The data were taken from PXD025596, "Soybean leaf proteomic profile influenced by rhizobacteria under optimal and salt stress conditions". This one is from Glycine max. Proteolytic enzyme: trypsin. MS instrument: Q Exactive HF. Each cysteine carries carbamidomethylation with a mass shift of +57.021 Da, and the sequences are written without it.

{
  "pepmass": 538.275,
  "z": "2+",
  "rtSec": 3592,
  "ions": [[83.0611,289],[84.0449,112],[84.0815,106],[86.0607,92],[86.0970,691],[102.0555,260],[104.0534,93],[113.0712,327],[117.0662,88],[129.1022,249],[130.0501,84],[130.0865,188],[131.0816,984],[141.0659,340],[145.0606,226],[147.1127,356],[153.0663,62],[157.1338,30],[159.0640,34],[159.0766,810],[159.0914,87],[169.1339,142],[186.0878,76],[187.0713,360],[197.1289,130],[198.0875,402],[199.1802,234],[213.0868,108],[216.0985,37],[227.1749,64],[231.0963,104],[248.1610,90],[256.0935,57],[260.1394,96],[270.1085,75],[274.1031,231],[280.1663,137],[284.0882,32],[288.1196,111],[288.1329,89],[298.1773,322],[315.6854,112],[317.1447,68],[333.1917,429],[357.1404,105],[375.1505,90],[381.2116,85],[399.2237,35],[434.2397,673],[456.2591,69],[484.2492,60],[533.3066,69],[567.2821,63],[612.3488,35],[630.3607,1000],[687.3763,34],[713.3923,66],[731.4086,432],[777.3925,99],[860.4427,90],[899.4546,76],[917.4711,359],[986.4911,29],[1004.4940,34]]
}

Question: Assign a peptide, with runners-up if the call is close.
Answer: ASGETPVTWK (confidence 99%)

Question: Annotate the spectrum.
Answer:
imm E-H2O 84.04
imm K-NH3 84.08
imm E 102.06
int(SG-CO) 117.07
y1-H2O 129.10
y1-NH3 130.09
a2 131.08
b2-H2O 141.07
int(SG) 145.06
y1 147.11
b2 159.08
imm W 159.09
int(PV-CO) 169.13
int(GE) 187.07
int(PV) 197.13
b3-H2O 198.09
int(ET-H2O) 213.09
b3 216.10
int(ET) 231.10
int(SGE-H2O) 256.09
int(TW-CO) 260.14
int(GET-H2O) 270.11
int(SGE) 274.10
int(TPV-H2O) 280.17
int(GET) 288.12
int(TW) 288.13
int(TPV) 298.18
y5^2 315.69
y2 333.19
int(SGET) 375.15
int(TPVT) 399.22
y3 434.24
y4 533.31
y5-H2O 612.35
y5 630.36
y6-H2O 713.39
y6 731.41
y7 860.44
y8-H2O 899.45
y8 917.47
y9-H2O 986.49
y9 1004.49

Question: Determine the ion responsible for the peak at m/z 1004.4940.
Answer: m/z 1004.4940 represents y9, namely the last 9 residues (SGETPVTWK), charge 1+.

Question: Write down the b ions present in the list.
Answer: b2 and b3.

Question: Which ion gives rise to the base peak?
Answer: The peak at m/z 630.3607 is y5: the last 5 residues (PVTWK), charge 1+.

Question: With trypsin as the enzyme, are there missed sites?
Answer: Count: 0.